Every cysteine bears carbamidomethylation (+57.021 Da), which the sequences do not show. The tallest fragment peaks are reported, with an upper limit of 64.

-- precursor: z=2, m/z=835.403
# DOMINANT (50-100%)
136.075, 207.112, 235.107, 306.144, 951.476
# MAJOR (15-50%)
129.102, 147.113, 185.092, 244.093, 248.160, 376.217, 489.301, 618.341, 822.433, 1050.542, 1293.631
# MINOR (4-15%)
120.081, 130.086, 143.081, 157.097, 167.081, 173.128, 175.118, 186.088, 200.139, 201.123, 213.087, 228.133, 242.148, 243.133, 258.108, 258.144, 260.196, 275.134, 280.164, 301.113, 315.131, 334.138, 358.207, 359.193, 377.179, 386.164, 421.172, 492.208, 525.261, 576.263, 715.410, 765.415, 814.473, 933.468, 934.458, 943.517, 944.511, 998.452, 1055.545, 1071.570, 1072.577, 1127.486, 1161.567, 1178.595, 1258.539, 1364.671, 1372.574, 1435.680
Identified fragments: 120.081 Imm-F; 129.102 y1-18; 130.086 y1-17; 136.075 Imm-Y; 143.081 int. AA; 147.113 y1; 200.139 int. QV-28; 207.112 a2; 228.133 int. QV; 235.107 b2; 242.148 int. LQ; 243.133 int. EL; 244.093 int. DQ; 248.160 y2; 258.108 int. AAD; 306.144 b3; 315.131 int. ADQ; 334.138 int. EGF; 358.207 y3-18; 359.193 y3-17; 376.217 y3; 377.179 b4; 386.164 int. AADQ; 421.172 int. YAAD; 489.301 y4; 492.208 b5; 618.341 y5; 765.415 y6; 822.433 y7; 933.468 y8-18; 934.458 y8-17; 951.476 y8; 1050.542 y9; 1161.567 y10-17; 1178.595 y10; 1293.631 y11; 1364.671 y12
Proposed peptide: AYAADQVEGFELQTK
Match probability: 99%
Modified residues: none | Monoisotopic mass: 1668.7995 Da | Explained intensity: 77% | Bonds covered: 13 of 14 | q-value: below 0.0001 | From protein: GRIP and coiled-coil domain-containing protein 1 (Gcc1, Q9D4H2) | Position in protein: 279-293 | Residues whose order the peaks leave open: A1-Y2

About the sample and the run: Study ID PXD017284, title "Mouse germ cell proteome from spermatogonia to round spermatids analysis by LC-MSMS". Sample species: Mus musculus. Sample details: material: male germ cells; time: round spermatids; fraction: fraction 1. The proteins underwent trypsin digestion. Fragment spectra were generated by HCD and measured on Q Exactive HF.